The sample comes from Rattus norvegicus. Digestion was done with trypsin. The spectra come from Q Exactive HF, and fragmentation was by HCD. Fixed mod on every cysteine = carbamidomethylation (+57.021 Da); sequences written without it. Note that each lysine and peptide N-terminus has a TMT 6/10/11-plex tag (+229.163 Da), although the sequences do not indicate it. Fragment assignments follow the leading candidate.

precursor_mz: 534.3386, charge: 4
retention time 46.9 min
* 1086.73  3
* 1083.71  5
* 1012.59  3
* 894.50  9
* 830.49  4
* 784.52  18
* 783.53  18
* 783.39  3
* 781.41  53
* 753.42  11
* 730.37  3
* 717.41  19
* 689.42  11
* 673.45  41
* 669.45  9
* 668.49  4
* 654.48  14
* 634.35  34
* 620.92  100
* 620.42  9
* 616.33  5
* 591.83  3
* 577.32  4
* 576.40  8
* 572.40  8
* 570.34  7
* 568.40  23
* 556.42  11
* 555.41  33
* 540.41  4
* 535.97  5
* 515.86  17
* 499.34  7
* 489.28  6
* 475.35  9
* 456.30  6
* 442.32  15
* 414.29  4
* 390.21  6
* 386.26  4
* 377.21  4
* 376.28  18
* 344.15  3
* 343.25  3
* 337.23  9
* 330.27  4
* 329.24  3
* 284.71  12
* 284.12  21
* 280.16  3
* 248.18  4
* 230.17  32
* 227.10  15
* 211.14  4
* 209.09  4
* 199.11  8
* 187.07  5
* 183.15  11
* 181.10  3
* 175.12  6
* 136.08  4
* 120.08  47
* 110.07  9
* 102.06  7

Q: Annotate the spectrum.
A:
F immonium: 120.08
internal-PT-H2O: 181.10
internal-IP-CO: 183.15
internal-PT: 199.11
internal-IP: 211.14
intact tag: 230.17
y4²⁺: 337.23
y1: 376.28
b1: 377.21
y7³⁺: 414.29
y2: 475.35
y5²⁺: 515.86
internal-PLK: 568.40
b4-CH4SO: 570.34
y6²⁺: 572.40
y3: 576.40
b3: 577.32
y7²⁺: 620.92
b4: 634.35
internal-LKPT: 669.45
y4: 673.45
b5-CH4SO: 717.41
a5: 753.42
b5: 781.41
b11²⁺: 830.49
b6: 894.50

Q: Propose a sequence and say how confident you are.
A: M(ox)LSGFIPLKPTVK
Match probability: 0.99

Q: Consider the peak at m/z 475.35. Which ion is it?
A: m/z 475.35, ion y2, the last 2 residues (VK), charge 1+.

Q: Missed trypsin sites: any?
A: There are none.

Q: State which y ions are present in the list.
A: y1, y2, y3, y4, y5, y6 and y7.

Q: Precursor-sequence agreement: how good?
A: A theoretical m/z of 534.3374 puts the error at +2.3 ppm.